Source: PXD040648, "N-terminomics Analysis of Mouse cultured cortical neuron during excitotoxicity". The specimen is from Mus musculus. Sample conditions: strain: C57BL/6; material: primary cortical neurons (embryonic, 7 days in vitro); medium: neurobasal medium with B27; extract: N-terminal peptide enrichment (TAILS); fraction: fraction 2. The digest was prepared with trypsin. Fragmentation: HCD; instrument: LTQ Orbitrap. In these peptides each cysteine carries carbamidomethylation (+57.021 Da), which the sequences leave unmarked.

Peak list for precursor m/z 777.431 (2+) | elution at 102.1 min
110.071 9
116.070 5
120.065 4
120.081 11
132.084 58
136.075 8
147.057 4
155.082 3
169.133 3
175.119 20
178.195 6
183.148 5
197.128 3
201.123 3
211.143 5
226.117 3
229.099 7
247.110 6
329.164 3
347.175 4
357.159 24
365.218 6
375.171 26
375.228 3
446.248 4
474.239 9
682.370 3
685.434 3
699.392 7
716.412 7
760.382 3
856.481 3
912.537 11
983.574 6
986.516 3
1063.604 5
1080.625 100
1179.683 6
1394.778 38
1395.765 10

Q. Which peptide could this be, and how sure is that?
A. [Dimethyl]-MSQVPAPVPLMSLR (confidence 0.90)

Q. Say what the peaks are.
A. 132.08 is a1, 169.13 is int. VP-CO, 175.12 is y1, 183.15 is int. PL-CO, 197.13 is int. VP, 201.12 is int. SL, 211.14 is int. PL, 229.10 is b2-H2O, 247.11 is b2, 347.18 is a3, 357.16 is b3-H2O, 365.22 is int. VPAP, 375.17 is b3, 474.24 is b4, 699.39 is y6-NH3, 716.41 is y6, 912.54 is y8, 983.57 is y9, 1063.60 is y10-NH3, 1080.63 is y10, 1179.68 is y11, 1394.78 is y13

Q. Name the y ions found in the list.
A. y1, y6, y8, y9, y10, y11 and y13.